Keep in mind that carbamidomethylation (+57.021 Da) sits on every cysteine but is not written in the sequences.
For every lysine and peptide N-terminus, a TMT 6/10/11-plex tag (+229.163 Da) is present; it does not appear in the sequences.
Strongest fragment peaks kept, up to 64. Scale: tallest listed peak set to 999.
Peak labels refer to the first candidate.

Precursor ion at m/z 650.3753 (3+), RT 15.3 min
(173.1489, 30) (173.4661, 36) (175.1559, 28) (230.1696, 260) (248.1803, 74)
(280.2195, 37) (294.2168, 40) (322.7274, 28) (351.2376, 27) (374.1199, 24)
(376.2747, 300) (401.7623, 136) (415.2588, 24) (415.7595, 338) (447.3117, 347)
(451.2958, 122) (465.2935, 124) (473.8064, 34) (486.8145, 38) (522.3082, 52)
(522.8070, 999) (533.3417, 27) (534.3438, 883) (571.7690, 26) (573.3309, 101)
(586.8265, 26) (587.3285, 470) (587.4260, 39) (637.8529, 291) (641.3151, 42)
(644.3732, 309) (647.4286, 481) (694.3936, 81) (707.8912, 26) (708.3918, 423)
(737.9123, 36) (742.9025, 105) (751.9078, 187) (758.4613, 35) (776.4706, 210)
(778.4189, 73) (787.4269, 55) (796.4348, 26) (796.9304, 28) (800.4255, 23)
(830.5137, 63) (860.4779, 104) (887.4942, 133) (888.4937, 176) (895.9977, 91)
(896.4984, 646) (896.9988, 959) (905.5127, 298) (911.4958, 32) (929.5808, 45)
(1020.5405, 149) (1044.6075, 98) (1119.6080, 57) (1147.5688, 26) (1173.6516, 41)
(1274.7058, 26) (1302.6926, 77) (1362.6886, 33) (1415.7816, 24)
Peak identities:
- tag ion, 230.1696
- b1(2+), 294.2168
- b2(2+), 322.7274
- b3(2+), 351.2376
- int DEE, 374.1199
- y1, 376.2747
- b4(2+), 415.7595
- y2, 447.3117
- b5(2+), 465.2935
- b6(2+), 522.8070
- y3, 534.3438
- b7(2+), 587.3285
- b1, 587.4260
- prec-H2O(3+), 644.3732
- y4, 647.4286
- b9(2+), 708.3918
- b10-H2O(2+), 742.9025
- b10(2+), 751.9078
- y5-H2O, 758.4613
- y5, 776.4706
- b11-H2O(2+), 778.4189
- b11(2+), 787.4269
- b4, 830.5137
- y6-H2O, 887.4942
- y6-NH3, 888.4937
- y6, 905.5127
- b5, 929.5808
- y7, 1020.5405
- b6, 1044.6075
- y8, 1119.6080
- b7, 1173.6516
- a8, 1274.7058
- b8, 1302.6926
- y11, 1362.6886
- b9, 1415.7816
Candidate sequences:
#1 KGGEVDEELSAK - 0.99
Modifications: only the fixed ones; Precursor error: -2.3 ppm; Intensity explained: 69%; Backbone bonds with an ion: 11 of 11; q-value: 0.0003; Stretches of unproven order: none

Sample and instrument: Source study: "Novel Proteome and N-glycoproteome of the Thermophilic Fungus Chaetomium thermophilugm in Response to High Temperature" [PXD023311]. Taxonomy: Thermochaetoides thermophila. Conditions of this sample: strain: CGMCC 3.17990; material: mycelium; medium: CCM medium; time: 3 days growth; temperature: 30, 50 and 55 °C mixed in one TMT set; fraction: 7. The enzyme used for digestion was trypsin. Fragmentation: HCD; instrument: Q Exactive Plus.